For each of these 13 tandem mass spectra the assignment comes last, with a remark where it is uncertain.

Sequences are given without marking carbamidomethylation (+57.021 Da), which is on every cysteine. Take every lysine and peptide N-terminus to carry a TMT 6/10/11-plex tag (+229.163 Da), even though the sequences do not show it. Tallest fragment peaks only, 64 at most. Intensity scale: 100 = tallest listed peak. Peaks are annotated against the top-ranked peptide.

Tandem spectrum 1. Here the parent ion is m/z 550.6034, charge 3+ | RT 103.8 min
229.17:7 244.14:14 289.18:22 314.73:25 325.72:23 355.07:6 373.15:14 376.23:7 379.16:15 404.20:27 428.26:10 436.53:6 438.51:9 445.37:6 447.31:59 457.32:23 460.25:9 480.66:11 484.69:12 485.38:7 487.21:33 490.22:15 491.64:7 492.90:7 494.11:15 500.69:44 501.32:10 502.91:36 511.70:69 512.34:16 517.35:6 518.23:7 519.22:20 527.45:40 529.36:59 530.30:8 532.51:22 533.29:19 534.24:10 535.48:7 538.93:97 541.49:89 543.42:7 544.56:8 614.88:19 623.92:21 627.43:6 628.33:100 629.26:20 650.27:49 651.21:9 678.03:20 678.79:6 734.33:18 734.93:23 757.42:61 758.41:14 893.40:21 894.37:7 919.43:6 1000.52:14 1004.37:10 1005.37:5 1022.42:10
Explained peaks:
289.18	y2
404.20	y3
650.27	y5
325.72	y5++
893.40	y7
447.31	y7++
1022.42	y8
511.70	y8++
529.36	b3
628.33	b4
757.42	b5
1000.52	b7
500.69	b7++
623.92	b9++
502.91	y8-H2O++
541.49	b8-H2O++
614.88	b9-H2O++
530.30	b3 isotope
629.26	b4 isotope
651.21	y5 isotope
758.41	b5 isotope
894.37	y7 isotope
Best candidate: ADIVEN(deam)QVM(ox)DNR (fair, 65%); alternatively ADIVENQ(deam)VM(ox)DNR (speculative, 35%)
Neutral mass: 1648.788 Da

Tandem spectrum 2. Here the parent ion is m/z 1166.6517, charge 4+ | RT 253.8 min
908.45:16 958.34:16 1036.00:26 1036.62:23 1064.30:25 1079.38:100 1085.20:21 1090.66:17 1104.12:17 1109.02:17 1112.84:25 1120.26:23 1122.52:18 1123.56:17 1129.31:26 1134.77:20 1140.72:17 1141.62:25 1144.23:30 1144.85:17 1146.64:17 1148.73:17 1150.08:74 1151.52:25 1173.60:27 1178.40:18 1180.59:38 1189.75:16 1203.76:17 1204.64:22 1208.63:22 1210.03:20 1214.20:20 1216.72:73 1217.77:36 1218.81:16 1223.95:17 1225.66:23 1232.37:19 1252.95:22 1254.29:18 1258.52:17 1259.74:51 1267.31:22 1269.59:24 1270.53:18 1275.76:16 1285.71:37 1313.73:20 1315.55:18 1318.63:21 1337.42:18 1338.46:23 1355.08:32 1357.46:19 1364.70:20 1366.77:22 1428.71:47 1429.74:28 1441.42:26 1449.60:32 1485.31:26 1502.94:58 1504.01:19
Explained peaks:
1216.72	y14
1428.71	y16
1064.30	y20++
1449.60	y25++
1285.71	y34+++
908.45	b6
1122.52	b8
1318.63	b20++
1079.38	b23+++
1150.08	b25+++
1259.74	b19-H2O++
1217.77	y14 isotope
1429.74	y16 isotope
Best candidate: LYSESVLTTMLQVAGKVQEVLKEPDGGLVVLSGGGTSGR picked at isotope +1 (good, 90%); alternatively LYSESVLTTMLQVAGKVQ(deam)EVLKEPDGGLVVLSGGGTSGR (speculative, 5%)
Modified residues: only the fixed ones; Calculated monoisotopic mass: 4661.5922 Da; Neutral mass: 4662.578 Da (M+1 peak); Residues whose order the peaks leave open: L1-S5, L7-T8, T9-A14, G15-E19, L21-E23, P24-D25, G26-R39

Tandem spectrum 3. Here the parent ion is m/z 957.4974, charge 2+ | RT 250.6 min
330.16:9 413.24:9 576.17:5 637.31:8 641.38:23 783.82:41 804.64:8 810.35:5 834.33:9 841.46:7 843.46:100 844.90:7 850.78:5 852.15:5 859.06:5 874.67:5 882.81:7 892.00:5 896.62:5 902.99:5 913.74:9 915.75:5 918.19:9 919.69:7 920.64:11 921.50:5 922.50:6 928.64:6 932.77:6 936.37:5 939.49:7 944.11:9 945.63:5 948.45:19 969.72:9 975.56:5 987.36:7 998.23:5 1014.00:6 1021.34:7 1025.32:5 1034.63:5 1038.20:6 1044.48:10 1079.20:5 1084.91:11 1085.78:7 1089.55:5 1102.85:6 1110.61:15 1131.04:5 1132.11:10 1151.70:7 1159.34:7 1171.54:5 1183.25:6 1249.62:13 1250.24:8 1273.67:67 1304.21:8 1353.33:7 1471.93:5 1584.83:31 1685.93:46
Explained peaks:
330.16	y3
641.38	y6
804.64	y7
1110.61	b7
1273.67	b8
1584.83	b11
1685.93	b12
948.45	p-H2O++
Best candidate: VCMVYDLYPTLTPL (fair, 75%)
Neutral mass: 1912.980 Da

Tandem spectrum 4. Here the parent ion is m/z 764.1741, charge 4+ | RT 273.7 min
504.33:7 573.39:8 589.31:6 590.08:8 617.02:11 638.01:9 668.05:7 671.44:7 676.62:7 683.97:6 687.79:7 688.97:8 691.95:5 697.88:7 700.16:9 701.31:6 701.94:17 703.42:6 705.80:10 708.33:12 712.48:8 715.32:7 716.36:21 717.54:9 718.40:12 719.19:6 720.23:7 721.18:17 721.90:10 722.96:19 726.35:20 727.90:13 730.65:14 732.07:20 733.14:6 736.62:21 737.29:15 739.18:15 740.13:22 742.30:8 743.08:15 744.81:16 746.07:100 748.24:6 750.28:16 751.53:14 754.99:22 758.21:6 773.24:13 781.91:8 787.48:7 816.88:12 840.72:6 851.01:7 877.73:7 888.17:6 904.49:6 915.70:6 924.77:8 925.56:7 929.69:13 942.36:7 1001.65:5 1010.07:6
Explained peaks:
504.33	y3
746.07	y5
716.36	y12++
904.49	b14++
Best candidate: TLGESGAKQDSSTSLTSPVEIAGK picked at isotope +3 (tentative, 40%)
Neutral mass: 3052.667 Da (M+3 peak)

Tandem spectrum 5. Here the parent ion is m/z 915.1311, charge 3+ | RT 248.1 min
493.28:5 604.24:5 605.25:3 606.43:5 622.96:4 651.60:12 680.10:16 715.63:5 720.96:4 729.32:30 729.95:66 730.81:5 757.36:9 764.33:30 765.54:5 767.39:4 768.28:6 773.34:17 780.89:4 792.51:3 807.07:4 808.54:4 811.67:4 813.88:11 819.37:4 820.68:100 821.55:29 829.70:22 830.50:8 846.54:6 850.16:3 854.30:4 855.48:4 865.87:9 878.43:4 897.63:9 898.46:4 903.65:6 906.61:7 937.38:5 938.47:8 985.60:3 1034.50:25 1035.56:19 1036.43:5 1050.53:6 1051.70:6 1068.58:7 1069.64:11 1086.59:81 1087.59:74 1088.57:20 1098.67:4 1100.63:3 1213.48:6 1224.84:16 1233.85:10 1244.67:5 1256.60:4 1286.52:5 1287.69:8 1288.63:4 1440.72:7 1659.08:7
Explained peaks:
1086.59	y10
1286.52	y12
604.24	b3
819.37	b5
906.61	b6
1034.50	b7
1244.67	b9
651.60	b10++
680.10	b11++
729.32	b12++
773.34	b13++
829.70	b14++
1068.58	y10-H2O
1440.72	b12-NH3
820.68	b14-H2O++
764.33	b13-H2O++ or b13-NH3++
1035.56	b7 isotope
Best candidate: CDVSQSQPLGGVSLPPADCLLSTL (good, 90%)
Modified residues: only the fixed ones; Calculated monoisotopic mass: 2742.3771 Da; Neutral mass: 2742.371 Da; Residues whose order the peaks leave open: C1-V3, S4-Q5, P8-L9, P15-L24

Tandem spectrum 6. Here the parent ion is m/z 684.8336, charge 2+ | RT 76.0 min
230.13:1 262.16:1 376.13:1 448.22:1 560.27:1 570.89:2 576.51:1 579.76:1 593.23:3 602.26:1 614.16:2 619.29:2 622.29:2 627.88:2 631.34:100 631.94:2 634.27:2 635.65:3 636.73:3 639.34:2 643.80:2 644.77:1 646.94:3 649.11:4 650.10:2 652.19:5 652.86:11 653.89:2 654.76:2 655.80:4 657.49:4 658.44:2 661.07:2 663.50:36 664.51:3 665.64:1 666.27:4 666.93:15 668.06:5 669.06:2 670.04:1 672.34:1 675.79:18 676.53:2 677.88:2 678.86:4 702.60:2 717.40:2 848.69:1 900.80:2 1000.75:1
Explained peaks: none
Best candidate: none found
Neutral mass: 1367.653 Da

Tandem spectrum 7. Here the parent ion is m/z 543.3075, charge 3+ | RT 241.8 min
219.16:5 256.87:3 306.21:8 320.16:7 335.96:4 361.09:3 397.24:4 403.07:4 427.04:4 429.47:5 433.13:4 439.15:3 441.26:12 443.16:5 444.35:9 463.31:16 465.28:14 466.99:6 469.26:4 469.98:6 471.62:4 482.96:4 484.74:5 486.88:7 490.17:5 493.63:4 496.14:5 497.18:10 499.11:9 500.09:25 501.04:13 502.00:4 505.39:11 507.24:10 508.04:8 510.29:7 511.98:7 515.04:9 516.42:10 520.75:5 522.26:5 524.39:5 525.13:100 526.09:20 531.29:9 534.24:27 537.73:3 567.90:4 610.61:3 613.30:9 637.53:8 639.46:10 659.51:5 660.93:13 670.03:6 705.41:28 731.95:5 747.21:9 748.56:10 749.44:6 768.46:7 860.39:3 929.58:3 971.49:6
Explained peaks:
219.16	y2
490.17	y5
747.21	y8
860.39	y9
443.16	b2
639.46	b4
768.46	b5
505.39	b8++
613.30	b10++
705.41	b12++
660.93	b11-H2O++
Best candidate: VNPVEIGAESLASL (good, 90%)
Modified residues: only the fixed ones; Calculated monoisotopic mass: 1626.9031 Da; Neutral mass: 1626.901 Da; Residues whose order the peaks leave open: V1-N2, P3-V4, G7-A8, L11-A12, S13-L14

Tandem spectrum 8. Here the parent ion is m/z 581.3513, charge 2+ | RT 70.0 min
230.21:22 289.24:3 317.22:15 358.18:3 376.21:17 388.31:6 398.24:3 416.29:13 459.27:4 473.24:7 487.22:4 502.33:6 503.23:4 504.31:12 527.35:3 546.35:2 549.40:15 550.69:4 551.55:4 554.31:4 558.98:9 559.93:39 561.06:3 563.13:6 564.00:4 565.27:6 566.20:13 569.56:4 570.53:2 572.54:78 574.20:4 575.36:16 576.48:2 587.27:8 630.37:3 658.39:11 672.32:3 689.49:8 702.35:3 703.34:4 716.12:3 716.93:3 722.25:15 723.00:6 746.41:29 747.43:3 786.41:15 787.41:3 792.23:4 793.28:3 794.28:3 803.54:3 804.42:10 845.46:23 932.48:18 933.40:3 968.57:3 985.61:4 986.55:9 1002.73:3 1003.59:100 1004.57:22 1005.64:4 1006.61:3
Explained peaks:
376.21	y1
504.31	y2
575.36	y3
689.49	y4
746.41	y5
845.46	y6
317.22	b1
416.29	b2
473.24	b3
587.27	b4
658.39	b5
786.41	b6
358.18	y1-H2O
487.22	y2-NH3
672.32	y4-NH3
398.24	b2-H2O
289.24	a1
388.31	a2
630.37	a5
572.54	p-H2O++
576.48	y3 isotope
747.43	y5 isotope
787.41	b6 isotope
Best candidate: SVGNAQK (firm, 99%)
Modified residues: only the fixed ones; Calculated monoisotopic mass: 1160.6919 Da; Neutral mass: 1160.688 Da; Residues whose order the peaks leave open: none

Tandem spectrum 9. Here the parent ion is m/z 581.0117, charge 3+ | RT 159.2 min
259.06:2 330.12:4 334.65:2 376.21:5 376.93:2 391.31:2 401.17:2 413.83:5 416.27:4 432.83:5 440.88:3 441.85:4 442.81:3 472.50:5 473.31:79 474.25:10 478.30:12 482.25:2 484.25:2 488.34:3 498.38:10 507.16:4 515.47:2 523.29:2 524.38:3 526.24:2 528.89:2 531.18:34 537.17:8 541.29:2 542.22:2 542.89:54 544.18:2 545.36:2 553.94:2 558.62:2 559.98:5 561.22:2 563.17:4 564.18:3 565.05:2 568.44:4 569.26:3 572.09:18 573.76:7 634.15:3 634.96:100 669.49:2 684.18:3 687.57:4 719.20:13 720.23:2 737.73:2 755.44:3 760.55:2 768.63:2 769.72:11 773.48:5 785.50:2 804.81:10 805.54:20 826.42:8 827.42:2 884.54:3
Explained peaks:
376.21	y1
473.31	y2
755.44	b5
826.42	b6
413.83	b6++
478.30	b7++
542.89	b8++
634.96	b10++
474.25	y2 isotope
827.42	b6 isotope
Best candidate: LNVQAAEEALPK (fair, 65%)
Neutral mass: 1740.013 Da

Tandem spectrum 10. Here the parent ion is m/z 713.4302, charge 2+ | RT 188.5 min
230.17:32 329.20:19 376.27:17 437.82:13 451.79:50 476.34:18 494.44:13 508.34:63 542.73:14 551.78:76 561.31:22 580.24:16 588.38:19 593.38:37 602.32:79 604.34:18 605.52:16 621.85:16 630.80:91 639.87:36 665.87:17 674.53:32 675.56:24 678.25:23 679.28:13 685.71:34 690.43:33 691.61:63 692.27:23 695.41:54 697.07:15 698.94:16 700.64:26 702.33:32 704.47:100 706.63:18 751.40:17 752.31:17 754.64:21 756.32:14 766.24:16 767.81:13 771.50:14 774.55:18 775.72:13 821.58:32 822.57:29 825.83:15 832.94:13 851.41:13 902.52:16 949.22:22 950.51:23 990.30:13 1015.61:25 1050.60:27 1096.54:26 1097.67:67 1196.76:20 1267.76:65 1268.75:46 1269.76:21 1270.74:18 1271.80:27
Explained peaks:
376.27	y1
561.31	y3
674.53	y4
821.58	y5
950.51	y6
1097.67	y7
329.20	b1
476.34	b2
752.31	b4
1050.60	b7
588.38	b3-NH3
704.47	p-H2O++
Best candidate: VFQ(deam)FLNAK (fair, 80%); alternatively VFQFLN(deam)AK (speculative, 10%)
Neutral mass: 1424.846 Da

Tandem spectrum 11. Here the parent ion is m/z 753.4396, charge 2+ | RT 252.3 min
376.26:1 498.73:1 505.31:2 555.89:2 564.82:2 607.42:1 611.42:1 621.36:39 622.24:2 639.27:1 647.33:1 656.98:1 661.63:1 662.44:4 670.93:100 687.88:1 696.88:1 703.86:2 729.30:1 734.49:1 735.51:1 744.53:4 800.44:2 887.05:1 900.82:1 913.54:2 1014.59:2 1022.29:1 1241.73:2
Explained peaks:
800.44	b6
913.54	b7
1014.59	b8
1241.73	b10
744.53	p-H2O++
Best candidate: LAVSEALTNLVF (good, 90%)
Modified residues: only the fixed ones; Calculated monoisotopic mass: 1504.8704 Da; Neutral mass: 1504.865 Da; Residues whose order the peaks leave open: L1-A6, N9-L10, V11-F12

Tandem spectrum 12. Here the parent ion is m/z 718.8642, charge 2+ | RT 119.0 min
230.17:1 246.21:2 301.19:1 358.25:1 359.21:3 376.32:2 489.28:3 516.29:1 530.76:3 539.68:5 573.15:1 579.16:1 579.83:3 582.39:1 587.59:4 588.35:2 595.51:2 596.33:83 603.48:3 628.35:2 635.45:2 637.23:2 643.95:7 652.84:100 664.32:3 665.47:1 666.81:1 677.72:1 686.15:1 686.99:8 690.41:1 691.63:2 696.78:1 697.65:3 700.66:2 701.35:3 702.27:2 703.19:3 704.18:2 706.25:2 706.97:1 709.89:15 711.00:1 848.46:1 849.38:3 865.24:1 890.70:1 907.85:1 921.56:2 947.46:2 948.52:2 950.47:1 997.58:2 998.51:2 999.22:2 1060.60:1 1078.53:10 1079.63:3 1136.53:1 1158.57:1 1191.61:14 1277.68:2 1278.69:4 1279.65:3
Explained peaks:
246.21	y2
359.21	y3
849.38	b7
950.47	b8
1078.53	b9
1191.61	b10
709.89	p-H2O++
Best candidate: AGGTGEM(ox)TQLLN (good, 90%)
Modified residues: oxidation on M7; Calculated monoisotopic mass: 1435.7180 Da; Neutral mass: 1435.714 Da; Residues whose order the peaks leave open: A1-M7, L11-N12

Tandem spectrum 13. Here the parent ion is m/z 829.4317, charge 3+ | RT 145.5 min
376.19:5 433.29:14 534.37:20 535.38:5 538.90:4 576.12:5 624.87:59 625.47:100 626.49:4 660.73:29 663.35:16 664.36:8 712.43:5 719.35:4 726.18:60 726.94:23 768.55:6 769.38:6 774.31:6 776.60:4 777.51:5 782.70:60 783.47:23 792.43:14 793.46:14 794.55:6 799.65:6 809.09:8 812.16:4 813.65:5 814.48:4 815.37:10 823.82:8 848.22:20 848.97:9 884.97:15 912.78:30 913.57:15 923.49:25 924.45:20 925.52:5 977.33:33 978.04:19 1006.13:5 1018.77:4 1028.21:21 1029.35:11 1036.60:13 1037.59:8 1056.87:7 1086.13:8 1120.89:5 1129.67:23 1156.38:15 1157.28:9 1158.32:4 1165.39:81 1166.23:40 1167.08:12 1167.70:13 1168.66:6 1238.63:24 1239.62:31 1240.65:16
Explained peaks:
376.19	y1
433.29	y2
534.37	y3
663.35	y4
792.43	y5
923.49	y6
1036.60	y7
1167.70	y8
1238.63	y9
884.97	y12++
719.35	b4
538.90	b5++
624.87	b7++
660.73	b8++
726.18	b9++
782.70	b10++
848.22	b11++
912.78	b12++
977.33	b13++
823.82	p-H2O+++
535.38	y3 isotope
664.36	y4 isotope
1037.59	y7 isotope
1168.66	y8 isotope
Best candidate: SLCEKGDAMIMEETGK (firm, 99%)
Modified residues: only the fixed ones; Calculated monoisotopic mass: 2485.2835 Da; Neutral mass: 2485.273 Da; Residues whose order the peaks leave open: S1-E4, G6-D7

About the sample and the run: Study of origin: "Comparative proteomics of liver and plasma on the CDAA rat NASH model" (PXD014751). Source species: Rattus norvegicus. The sample: strain: Han Wistar (RjHan:WI); time: 12 weeks on diet; diet: CDAA and CSAA animals mixed in one TMT plex. For digestion, trypsin was used. Acquisition: CID on Orbitrap Fusion Lumos. Low-resolution MS/MS; allow 0.5 m/z on fragment masses.